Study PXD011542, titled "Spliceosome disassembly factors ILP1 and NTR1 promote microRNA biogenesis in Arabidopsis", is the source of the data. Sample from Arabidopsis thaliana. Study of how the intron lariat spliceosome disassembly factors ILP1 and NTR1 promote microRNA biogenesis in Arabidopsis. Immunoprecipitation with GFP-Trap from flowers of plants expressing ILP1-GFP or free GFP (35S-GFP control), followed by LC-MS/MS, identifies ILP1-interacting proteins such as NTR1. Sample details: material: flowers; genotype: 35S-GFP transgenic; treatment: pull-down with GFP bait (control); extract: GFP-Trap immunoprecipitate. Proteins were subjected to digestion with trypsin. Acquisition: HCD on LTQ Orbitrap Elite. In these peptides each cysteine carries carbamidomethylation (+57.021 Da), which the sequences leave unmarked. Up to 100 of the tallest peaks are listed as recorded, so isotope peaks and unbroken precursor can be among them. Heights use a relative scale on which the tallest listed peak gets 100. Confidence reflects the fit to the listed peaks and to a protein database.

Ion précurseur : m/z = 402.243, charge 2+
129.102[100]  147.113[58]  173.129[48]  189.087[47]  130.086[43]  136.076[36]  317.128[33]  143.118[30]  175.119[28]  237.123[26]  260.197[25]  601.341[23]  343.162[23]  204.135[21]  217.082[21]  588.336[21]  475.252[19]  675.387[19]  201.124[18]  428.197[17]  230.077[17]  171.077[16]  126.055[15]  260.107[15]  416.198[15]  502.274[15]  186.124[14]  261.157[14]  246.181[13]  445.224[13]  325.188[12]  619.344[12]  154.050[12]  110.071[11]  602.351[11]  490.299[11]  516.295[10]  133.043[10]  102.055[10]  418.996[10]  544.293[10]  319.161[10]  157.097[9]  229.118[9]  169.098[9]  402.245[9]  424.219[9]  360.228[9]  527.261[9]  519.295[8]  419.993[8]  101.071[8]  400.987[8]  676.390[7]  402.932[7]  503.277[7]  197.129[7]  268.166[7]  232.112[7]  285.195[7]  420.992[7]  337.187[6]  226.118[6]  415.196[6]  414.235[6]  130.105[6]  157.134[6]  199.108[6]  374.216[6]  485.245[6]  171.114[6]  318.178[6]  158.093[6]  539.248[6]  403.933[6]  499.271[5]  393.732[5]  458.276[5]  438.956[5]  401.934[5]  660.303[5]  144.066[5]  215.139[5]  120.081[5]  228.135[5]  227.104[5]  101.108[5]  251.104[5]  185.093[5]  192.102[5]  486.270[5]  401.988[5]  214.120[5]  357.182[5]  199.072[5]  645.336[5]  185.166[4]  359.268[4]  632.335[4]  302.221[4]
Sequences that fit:
1. KGVCVLK (prob. 99%)
Formula: C35H66N10O9S
Bond coverage: 6 of 6
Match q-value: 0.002
Measured neutral mass: 802.471 Da
Identified fragments: 129.10 -> y1-H2O; 147.11 -> y1; 130.09 -> y1-NH3; 317.13 -> int. GVC; 260.20 -> y2; 601.34 -> y5-NH3; 675.39 -> y6; 428.20 -> b4-NH3; 416.20 -> int. GVCV; 502.27 -> y4-NH3; 186.12 -> b2; 445.22 -> b4; 516.30 -> a5; 133.04 -> imm C(cam); 544.29 -> b5; 169.10 -> b2-NH3; 402.25 -> p++; 527.26 -> b5-NH3; 519.30 -> y4; 676.39 -> y6 M+1; 503.28 -> y4-NH3 M+1; 268.17 -> b3-NH3; 285.20 -> b3; 130.11 -> y1-H2O M+1; 393.73 -> p-NH3++; 101.11 -> a1; 359.27 -> y3